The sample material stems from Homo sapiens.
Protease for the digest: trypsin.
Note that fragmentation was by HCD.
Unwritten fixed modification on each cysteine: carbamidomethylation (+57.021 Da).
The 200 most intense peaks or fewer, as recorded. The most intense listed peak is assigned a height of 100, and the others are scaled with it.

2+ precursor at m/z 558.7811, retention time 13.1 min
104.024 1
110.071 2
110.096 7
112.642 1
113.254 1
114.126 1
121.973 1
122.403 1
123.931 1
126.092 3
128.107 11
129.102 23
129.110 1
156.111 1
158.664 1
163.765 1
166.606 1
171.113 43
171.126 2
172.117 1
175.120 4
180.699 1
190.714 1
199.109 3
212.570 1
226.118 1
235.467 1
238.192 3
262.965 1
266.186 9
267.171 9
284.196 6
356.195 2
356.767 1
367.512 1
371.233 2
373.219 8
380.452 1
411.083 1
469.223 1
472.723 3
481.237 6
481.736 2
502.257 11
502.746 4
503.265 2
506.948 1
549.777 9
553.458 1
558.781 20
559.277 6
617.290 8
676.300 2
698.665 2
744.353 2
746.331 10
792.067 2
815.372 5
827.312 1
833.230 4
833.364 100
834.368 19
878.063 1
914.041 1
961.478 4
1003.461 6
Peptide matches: {"[+42.0106]-LKSEDEPTR": 0.99}
Modified residues: acetylation on the N-terminus
Molecular formula: C46H77N13O19
Theoretical neutral mass: 1115.5459 Da
Error: +1.6 ppm
Stretches of unproven order: P7-T8
What each peak is: [(128.107, "a1"), (129.110, "a1 13C"), (171.113, "internal-PT-28"), (172.117, "internal-PT-28 13C"), (175.120, "y1"), (199.109, "internal-PT"), (266.186, "b2-18"), (267.171, "b2-17"), (284.196, "b2"), (356.195, "y3-17"), (371.233, "b3"), (373.219, "y3"), (472.723, "y8-17^2"), (481.237, "y8^2"), (481.736, "y8^2 13C"), (502.257, "y4"), (503.265, "y4 13C"), (549.777, "precursor-18^2"), (558.781, "precursor^2"), (559.277, "precursor^2 13C"), (617.290, "y5"), (744.353, "b6"), (746.331, "y6"), (833.364, "y7"), (834.368, "y7 13C"), (961.478, "y8")]